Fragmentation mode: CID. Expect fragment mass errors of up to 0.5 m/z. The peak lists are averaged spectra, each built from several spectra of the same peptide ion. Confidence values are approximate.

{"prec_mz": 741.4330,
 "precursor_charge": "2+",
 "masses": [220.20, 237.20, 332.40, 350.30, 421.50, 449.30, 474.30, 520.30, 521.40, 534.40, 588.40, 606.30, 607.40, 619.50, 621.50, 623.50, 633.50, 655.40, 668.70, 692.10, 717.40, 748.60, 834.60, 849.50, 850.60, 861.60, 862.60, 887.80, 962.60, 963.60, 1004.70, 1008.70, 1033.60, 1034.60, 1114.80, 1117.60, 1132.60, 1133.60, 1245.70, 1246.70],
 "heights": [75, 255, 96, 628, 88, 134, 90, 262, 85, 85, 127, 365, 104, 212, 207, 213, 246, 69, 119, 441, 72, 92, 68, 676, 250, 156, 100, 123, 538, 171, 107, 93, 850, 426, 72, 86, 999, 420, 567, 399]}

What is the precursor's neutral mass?
First m/z − 1.00728, then × 2: 1480.851 Da.

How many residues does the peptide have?
Peptide length = 13 residues.

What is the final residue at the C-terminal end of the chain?
K = lysine.

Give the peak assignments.
1132.60,y10
1033.60,y9
849.50,y7
350.30,b3
1245.70,y11
962.60,y8
692.10,y12(2+)
1034.60,y9+i
1133.60,y10+i
1246.70,y11+i
520.30,b5
237.20,b2
850.60,y7+i
633.50,b6
623.50,y11(2+)
621.50,y5
963.60,y8+i
861.60,b8
449.30,b4
668.70,b12(2+)
862.60,b8+i
332.40,b3-H2O
1008.70,b9
748.60,b7
474.30,y4
521.40,b5+i
220.20,b2-NH3
717.40,y6-NH3
1114.80,y10-H2O

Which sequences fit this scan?
#1 VHIVALDIFNGRK (very high)

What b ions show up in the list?
b2, b3, b4, b5, b6, b7, b8, b9 and b12.